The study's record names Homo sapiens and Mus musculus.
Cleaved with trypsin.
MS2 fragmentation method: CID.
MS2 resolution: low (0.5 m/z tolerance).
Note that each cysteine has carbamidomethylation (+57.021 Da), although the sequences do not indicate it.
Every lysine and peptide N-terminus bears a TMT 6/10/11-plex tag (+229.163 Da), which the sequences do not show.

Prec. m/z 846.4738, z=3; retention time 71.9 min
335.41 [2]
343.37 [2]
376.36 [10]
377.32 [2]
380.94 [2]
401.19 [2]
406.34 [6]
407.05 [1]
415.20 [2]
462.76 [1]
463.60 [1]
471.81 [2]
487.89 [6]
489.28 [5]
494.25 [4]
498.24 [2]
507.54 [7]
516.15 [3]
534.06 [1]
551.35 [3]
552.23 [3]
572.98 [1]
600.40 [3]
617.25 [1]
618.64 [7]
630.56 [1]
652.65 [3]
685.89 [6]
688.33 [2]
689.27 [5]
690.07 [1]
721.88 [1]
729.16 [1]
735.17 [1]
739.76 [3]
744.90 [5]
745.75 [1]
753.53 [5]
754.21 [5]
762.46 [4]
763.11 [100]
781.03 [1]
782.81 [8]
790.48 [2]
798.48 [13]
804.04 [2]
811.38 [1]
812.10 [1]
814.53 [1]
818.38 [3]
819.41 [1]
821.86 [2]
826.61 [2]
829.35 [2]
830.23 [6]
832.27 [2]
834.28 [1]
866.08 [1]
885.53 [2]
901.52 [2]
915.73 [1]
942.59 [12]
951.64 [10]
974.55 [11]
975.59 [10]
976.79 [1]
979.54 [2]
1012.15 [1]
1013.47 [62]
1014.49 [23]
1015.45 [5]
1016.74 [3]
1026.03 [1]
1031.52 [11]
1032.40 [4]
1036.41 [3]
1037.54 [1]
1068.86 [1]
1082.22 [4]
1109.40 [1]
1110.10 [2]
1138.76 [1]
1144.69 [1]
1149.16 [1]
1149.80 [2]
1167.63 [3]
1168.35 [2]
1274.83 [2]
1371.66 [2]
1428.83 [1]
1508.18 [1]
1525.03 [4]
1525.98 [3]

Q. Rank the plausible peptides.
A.
- LPCQTLAPGPELGPSTAELK: 99%

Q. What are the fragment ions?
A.
y13++	763.11
b7+	1013.47
b7+ 13C	1014.49
y14++	798.48
b6+	942.59
y7+	974.55
y8+	1031.52
y1+	376.36
b17-H2O++	951.64
y11++	685.89
y7++	487.89
y2+	489.28
y4+	689.27
b12-H2O++	744.90
y8+ 13C	1032.40
b9+	1167.63
b5+	829.35
b14-H2O++	821.86
b11-H2O++	688.33
y1+ 13C	377.32

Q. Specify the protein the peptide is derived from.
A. LIM domain-containing protein 1 (Limd1, Q9QXD8, Mus musculus), residues 421 to 440.

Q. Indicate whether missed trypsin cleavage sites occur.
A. There are none.

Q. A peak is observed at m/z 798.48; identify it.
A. The ion y14++ gives the peak at m/z 798.48; it corresponds to the last 14 residues (APGPELGPSTAELK), charge 2+.

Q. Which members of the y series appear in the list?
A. y1, y2, y4, y7, y8, y11, y13 and y14.